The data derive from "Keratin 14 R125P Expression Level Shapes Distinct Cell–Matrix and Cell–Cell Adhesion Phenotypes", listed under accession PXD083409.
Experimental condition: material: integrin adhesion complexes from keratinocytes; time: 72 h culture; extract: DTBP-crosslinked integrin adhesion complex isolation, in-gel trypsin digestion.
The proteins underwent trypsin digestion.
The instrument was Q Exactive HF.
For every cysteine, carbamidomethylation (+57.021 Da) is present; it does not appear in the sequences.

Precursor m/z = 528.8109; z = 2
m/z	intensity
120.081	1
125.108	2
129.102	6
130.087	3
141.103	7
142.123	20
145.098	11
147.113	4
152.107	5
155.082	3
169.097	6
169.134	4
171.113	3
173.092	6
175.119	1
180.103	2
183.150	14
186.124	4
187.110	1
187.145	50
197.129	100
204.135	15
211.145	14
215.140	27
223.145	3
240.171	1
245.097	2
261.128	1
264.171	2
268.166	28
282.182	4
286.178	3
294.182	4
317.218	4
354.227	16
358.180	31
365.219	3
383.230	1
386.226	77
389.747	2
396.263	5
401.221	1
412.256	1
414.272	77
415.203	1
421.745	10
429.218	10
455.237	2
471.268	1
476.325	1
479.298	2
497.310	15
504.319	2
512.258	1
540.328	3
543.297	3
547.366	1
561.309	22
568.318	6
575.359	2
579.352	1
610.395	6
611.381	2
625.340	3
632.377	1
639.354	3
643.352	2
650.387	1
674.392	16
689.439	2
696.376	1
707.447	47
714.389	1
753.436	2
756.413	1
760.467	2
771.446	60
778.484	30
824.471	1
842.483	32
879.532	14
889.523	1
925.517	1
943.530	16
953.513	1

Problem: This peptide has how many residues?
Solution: Residues: 10.

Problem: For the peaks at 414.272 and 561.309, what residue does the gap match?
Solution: The residue matching the gap of 147.037 is methionine (M) with oxidation, residue mass 147.035.

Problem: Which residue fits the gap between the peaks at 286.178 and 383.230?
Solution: The observed gap, 97.052, agrees with the residue mass of proline (P), 97.053.

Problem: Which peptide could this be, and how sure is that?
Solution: ITAPLM[+15.9949]PLGK (0.99)

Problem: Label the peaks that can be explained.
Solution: y1-H2O = 129.10 | y1-NH3 = 130.09 | int. AP-CO = 141.10 | int. TA-CO = 145.10 | y1 = 147.11 | int. TA-H2O = 155.08 | int. AP = 169.10 | int. LG = 171.11 | int. TA = 173.09 | int. PL-CO = 183.15 | y2-H2O = 186.12 | y2-NH3 = 187.11 | a2 = 187.15 | b2-H2O = 197.13 | y2 = 204.14 | int. PL = 211.15 | b2 = 215.14 | int. M[+15.9949]P = 245.10 | int. LM[+15.9949] = 261.13 | b3-H2O = 268.17 | int. APL = 282.18 | b3 = 286.18 | y3 = 317.22 | y7-CH4SO++ = 354.23 | int. PLM[+15.9949] = 358.18 | b4-H2O = 365.22 | b4 = 383.23 | y7++ = 386.23 | y8-CH4SO++ = 389.75 | y4-H2O = 396.26 | y4 = 414.27 | int. M[+15.9949]PLG = 415.20 | y8++ = 421.75 | int. APLM[+15.9949] = 429.22 | int. PLM[+15.9949]P = 455.24 | int. LM[+15.9949]PL = 471.27 | y5-CH4SO = 497.31 | y5 = 561.31 | int. PLM[+15.9949]PL = 568.32 | b6-CH4SO = 579.35 | y6-CH4SO = 610.40 | b6-H2O = 625.34 | b6 = 643.35 | y6 = 674.39 | y7-CH4SO = 707.45 | y7 = 771.45 | y8-CH4SO = 778.48 | y8 = 842.48 | y9-CH4SO = 879.53 | y9-H2O = 925.52 | y9 = 943.53

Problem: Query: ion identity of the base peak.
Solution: The peak at m/z 197.129 comes from b2-H2O, that is, the first 2 residues (IT), charge 1+ after loss of water.

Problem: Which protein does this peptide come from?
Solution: Laminin subunit gamma-2 (LAMC2, Q13753), residues 296 to 305.

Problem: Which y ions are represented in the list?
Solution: y1, y2, y3, y4, y5, y6, y7, y8 and y9.

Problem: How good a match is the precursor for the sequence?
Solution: Calculated m/z: 528.8097; error: +2.2 ppm.